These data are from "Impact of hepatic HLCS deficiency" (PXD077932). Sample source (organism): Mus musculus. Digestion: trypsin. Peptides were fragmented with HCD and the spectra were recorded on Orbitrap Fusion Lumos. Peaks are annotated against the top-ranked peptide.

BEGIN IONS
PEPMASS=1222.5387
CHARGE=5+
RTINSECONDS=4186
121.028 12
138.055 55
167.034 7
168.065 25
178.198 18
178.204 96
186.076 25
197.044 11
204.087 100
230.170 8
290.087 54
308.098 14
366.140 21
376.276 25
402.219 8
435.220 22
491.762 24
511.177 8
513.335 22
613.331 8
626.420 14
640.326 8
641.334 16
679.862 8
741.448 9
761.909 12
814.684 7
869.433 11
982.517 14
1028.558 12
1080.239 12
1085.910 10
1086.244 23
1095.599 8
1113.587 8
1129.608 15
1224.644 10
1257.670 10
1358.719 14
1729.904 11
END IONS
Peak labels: -
Matches: no peptide assigned
Measured neutral mass: 6107.657 Da